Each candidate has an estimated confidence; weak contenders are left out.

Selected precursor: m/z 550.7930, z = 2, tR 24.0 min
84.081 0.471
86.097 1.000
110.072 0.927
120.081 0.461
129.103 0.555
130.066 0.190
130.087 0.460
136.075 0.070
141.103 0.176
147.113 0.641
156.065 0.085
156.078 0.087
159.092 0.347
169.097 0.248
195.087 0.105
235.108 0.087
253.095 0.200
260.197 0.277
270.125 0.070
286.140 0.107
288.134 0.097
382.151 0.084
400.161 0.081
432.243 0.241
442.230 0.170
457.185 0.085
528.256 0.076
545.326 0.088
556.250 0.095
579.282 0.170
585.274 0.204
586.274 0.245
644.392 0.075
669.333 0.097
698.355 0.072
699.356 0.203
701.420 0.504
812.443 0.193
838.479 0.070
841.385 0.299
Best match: FDHGVLD(cam)IK
Est. probability: 90%
Molecular formula: C50H77N13O15
Precursor error: +4.8 ppm
Share of listed intensity explained: 75%
Organism: Sordaria macrospora
Neutral mass: 1099.571 Da
Peaks accounted for: 147.113 [y1]; 260.197 [y2]; 432.243 [y3]; 545.326 [y4]; 644.392 [y5]; 701.420 [y6]; 838.479 [y7]; 400.161 [b3]; 457.185 [b4]; 556.250 [b5]; 669.333 [b6]; 841.385 [b7]; 129.103 [y1-H2O]; 130.087 [y1-NH3]; 382.151 [b3-H2O]; 235.108 [a2]; 528.256 [a5]; 195.087 [internal HG]; 253.095 [internal DH]; 286.140 [internal LD(cam)]; 442.230 [internal GVLD(cam)]; 84.081 [K-NH3 immonium]; 86.097 [L/I immonium]; 110.072 [H immonium]; 120.081 [F immonium]

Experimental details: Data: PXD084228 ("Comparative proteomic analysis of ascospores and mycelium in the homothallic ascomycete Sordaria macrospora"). The sample was sourced from Sordaria macrospora. The enzyme used for digestion was trypsin. The measurements used Q Exactive HF as the mass spectrometer and HCD for fragmentation.